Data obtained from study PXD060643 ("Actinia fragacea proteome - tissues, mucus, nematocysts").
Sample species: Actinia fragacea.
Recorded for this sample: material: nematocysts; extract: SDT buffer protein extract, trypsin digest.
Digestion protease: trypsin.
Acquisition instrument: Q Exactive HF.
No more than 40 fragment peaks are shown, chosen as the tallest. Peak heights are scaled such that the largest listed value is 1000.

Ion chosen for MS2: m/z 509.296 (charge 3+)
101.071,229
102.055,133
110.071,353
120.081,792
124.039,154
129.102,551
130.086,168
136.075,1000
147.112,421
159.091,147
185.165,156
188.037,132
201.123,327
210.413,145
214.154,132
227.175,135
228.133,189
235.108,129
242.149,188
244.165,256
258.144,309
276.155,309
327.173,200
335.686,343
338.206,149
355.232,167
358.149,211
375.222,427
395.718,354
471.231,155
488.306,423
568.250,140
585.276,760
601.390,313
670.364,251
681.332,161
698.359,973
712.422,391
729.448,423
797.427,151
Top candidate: YGHLNIVQILVEK
Probability correct: 99%
Could also be: nothing close
Chemical formula: C71H116N18O19; Calculated monoisotopic mass: 1524.8664 Da; Bonds covered: 10 of 12; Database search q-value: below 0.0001
Peak assignments:
mz,ion
101.071,Imm-Q
102.055,Imm-E
110.071,Imm-H
129.102,y1-H2O
130.086,y1-NH3
136.075,Imm-Y
147.112,y1
214.154,internal-QI-CO
227.175,internal-IL
228.133,internal-LN
242.149,internal-QI
258.144,y2-H2O
276.155,y2
355.232,internal-QIL
358.149,b3
375.222,y3
471.231,b4
488.306,y4
568.250,b5-NH3
585.276,b5
601.390,y5
670.364,a6
681.332,b6-NH3
698.359,b6
712.422,y6-NH3
729.448,y6
797.427,b7